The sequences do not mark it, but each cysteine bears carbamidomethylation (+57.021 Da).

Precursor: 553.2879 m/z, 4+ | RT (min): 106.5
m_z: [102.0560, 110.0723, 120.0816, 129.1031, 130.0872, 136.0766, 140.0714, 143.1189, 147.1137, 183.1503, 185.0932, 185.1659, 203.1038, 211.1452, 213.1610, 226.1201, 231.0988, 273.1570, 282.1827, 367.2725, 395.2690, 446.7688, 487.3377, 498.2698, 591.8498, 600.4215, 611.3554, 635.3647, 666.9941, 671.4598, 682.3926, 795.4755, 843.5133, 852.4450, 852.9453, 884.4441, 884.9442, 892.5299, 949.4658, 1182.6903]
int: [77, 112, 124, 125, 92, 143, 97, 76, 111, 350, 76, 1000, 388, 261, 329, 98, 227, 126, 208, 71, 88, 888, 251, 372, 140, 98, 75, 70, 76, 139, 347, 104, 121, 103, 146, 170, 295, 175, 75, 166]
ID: VLTEDEM(+15.99)GHPEIGDAIARLK (probable, 90%)
Elemental formula: C94H156N26O33S
Source protein: Farnesyl pyrophosphate synthase (FDPS, P14324)
Residues: 93-112
Protein's organism: Homo sapiens
Order not shown by the fragments: V1-L2, T3-E4, D5-H9, P10-I12, G13-D14, A17-L19
Ion assignments: 185.1659 [a2], 213.1610 [b2], 884.9442 [y16++ M+1], 487.3377 [y4], 884.4441 [y16++], 1182.6903 [y11], 852.9453 [y16-CH4SO++ M+1], 591.8498 [y11++], 671.4598 [y6], 129.1031 [y1-H2O], 843.5133 [y8], 110.0723 [imm(H)], 147.1137 [y1], 852.4450 [y16-CH4SO++], 600.4215 [y5], 130.0872 [y1-NH3], 102.0560 [imm(E)]

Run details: The sample was prepared from Homo sapiens. Conditions of this sample: method: Q Exactive, LC-MS/MS. Digestion enzyme: trypsin. The fragments were produced by HCD.